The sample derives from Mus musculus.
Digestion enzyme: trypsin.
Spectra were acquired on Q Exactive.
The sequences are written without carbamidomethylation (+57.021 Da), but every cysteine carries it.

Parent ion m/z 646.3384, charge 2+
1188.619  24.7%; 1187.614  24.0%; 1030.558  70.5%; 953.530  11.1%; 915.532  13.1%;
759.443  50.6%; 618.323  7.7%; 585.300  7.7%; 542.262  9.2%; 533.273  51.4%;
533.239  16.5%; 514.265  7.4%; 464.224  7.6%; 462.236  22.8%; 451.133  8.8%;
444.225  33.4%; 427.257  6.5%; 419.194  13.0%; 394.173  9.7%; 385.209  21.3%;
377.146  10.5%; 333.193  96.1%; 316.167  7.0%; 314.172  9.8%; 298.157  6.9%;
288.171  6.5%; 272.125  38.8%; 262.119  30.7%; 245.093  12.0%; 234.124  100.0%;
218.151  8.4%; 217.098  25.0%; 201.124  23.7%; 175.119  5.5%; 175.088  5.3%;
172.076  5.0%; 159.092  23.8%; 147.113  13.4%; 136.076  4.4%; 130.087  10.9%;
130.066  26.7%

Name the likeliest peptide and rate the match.
NFDK[Formyl]ILAEWK
Certainty: highly likely, 90%

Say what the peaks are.
130.087: y1-NH3+
147.113: y1+
159.092: Imm-W
234.124: a2+
245.093: b2-NH3+
262.119: b2+
272.125: internal DK[Formyl]
314.172: internal LAE
316.167: y2-NH3+
333.193: y2+
377.146: b3+
385.209: internal DK[Formyl]I
419.194: internal FDK[Formyl]
427.257: internal ILAE
444.225: y3-H2O+
462.236: y3+
533.239: b4+
533.273: y4+
759.443: y6+
915.532: y7+
1030.558: y8+

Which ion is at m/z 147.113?
The peak at m/z 147.113 is y1+: the last residue (K), charge 1+.

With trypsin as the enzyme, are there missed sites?
Zero.

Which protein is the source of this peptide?
Myosin-2 (Myh2, G3UW82), residues 1455 to 1464; the same sequence is also encoded elsewhere (other genes: 3).